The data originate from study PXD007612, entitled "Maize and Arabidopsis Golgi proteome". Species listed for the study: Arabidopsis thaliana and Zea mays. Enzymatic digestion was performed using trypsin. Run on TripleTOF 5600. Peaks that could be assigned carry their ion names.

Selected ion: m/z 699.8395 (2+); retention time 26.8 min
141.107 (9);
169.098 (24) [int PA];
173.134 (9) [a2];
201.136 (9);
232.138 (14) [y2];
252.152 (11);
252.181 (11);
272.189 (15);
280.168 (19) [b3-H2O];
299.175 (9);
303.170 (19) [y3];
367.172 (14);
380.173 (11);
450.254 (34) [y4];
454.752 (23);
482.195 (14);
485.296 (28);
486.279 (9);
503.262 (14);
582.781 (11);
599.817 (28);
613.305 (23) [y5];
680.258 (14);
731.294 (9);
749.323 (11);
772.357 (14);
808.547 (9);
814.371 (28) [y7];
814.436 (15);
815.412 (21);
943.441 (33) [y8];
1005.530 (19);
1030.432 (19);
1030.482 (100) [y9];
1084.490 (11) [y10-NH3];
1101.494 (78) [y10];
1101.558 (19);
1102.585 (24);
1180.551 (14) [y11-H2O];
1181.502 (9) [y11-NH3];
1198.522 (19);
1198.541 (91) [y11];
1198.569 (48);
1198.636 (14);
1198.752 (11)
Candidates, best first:
  VTPASENSYFAGR, probability 99%
Modifications: none; Calculated mass: 1397.6575 Da; Share of listed intensity explained: 51%; Neutral mass: 1397.664 Da; Stretches of unproven order: V1-T2, N7-S8, G12-R13